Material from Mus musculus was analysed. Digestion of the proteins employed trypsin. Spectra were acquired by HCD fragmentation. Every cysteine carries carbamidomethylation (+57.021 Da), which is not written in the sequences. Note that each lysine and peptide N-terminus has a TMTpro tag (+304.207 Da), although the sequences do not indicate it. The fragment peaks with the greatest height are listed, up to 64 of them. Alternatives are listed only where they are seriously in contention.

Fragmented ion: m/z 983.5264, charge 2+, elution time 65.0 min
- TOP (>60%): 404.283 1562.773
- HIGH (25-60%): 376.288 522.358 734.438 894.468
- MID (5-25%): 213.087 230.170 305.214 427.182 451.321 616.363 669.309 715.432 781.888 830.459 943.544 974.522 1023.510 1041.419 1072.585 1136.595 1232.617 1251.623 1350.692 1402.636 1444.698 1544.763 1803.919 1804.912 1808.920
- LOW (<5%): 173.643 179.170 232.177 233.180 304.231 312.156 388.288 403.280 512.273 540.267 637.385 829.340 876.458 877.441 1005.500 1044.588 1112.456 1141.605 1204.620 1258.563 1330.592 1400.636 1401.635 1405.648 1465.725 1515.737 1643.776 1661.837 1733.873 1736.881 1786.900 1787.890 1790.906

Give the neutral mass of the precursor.
Subtract 1.00728 from the m/z and multiply the result by 2: 1965.038 Da.

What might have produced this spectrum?
VPDVDLECPDAK (firm)

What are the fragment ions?
213.087	internal PD
305.214	cleaved tag
312.156	internal PDV
376.288	a1
404.283	b1
427.182	internal PDVD
451.321	y1
522.358	y2
540.267	internal PDVDL
616.363	b3
637.385	y3
669.309	internal PDVDLE
715.432	b4
734.438	y4
781.888	y11^2+
830.459	b5
876.458	y5-18
877.441	y5-17
894.468	y5
943.544	b6
974.522	precursor-18^2+
1005.500	y6-18
1023.510	y6
1044.588	a7
1072.585	b7
1136.595	y7
1204.620	a8
1232.617	b8
1251.623	y8
1350.692	y9
1444.698	b10
1465.725	y10
1515.737	b11
1544.763	y11-18
1562.773	y11

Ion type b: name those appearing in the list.
b1, b3, b4, b5, b6, b7, b8, b10 and b11.

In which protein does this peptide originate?
AHNAK nucleoprotein (Ahnak, E9Q616), residues 1938 to 1949.